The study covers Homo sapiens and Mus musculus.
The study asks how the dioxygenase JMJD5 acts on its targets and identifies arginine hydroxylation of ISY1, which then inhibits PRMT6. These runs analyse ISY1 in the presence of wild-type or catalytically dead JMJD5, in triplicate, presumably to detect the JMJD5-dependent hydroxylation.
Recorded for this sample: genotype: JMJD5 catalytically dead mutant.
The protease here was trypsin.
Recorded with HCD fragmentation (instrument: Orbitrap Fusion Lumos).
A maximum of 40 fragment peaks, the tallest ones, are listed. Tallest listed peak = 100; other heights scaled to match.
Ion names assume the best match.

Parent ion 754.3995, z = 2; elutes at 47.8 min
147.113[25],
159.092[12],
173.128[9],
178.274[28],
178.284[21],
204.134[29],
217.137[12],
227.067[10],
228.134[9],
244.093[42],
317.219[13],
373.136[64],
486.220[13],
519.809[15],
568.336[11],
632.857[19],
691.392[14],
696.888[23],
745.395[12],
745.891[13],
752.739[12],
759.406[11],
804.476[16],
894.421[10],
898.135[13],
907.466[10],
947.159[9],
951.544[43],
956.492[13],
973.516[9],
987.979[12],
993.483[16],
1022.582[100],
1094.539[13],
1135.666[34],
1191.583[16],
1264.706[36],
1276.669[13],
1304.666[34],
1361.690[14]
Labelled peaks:
147.11	y1
204.13	y2
317.22	y3
691.39	y6
804.48	y7
951.54	y8
1022.58	y9
1135.67	y10
568.34	y10++
1264.71	y11
632.86	y11++
696.89	y12++
244.09	b2
373.14	b3
486.22	b4
973.52	b8
1191.58	b10
1304.67	b11
1361.69	b12
227.07	b2-NH3
956.49	b8-NH3
1276.67	a11
745.40	precursor-H2O++
745.89	precursor-NH3++
Candidate: DQEIAFLRSMLGK (confidence 99%)
Mods: none | Precursor mass error: -1.3 ppm | Cleavages seen: 11 of 12 | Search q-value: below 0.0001